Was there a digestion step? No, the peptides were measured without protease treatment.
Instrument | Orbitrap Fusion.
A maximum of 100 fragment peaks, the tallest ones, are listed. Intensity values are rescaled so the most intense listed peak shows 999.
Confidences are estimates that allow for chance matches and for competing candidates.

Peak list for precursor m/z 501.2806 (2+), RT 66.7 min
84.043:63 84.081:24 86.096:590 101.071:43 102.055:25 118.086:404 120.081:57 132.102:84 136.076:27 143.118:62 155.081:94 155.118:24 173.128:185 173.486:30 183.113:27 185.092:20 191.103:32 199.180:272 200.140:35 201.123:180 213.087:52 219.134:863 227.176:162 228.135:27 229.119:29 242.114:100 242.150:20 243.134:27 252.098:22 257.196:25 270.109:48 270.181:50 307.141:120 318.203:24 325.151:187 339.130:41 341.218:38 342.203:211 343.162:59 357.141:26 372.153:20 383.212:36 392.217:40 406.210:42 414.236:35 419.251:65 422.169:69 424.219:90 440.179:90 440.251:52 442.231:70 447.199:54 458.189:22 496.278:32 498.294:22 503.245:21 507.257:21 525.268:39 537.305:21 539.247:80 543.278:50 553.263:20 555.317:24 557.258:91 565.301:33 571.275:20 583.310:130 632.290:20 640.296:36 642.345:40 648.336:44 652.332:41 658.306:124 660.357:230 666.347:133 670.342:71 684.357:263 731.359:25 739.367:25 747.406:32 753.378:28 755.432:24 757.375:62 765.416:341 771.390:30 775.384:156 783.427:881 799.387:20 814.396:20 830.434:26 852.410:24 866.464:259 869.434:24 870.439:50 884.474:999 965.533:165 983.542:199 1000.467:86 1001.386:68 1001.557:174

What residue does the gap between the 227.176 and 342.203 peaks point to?
The difference is 115.027, which corresponds to aspartate (D), residue mass 115.027.

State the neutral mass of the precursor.
The neutral mass is 1000.547 Da, from (m/z − 1.00728) × 2.

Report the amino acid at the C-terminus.
V, that is, valine.

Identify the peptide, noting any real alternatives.
IIDPGSTVTV (high)

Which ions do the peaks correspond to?
imm(L/I) (86.096), y(1) (118.086), int PG (155.081), int DP-CO (185.092), a(2) (199.180), y(2)-H2O (201.123), int DP (213.087), y(2) (219.134), b(2) (227.176), int ID (229.119), int PGS (242.114), int DPG (270.109), y(3) (318.203), b(3) (342.203), int PGST (343.162), int DPGS (357.141), y(4) (419.251), int PGSTV (442.231), b(5) (496.278), int PGSTVT (543.278), a(6) (555.317), b(6)-H2O (565.301), b(6) (583.310), y(7)-H2O (642.345), y(7) (660.357), b(7)-H2O (666.347), b(7) (684.357), a(8) (755.432), y(8)-H2O (757.375), b(8)-H2O (765.416), y(8) (775.384), b(8) (783.427), b(9)-H2O (866.464), b(9) (884.474), parent (1001.557)
Probable second peptide in the scan: GLVVENQEL, 2+, precursor 500.77. Ions: y(1) (132.102), b(3) (270.181), b(5) (498.294), y(4) (503.245), y(5) (632.290), y(6) (731.359), b(8) (869.434)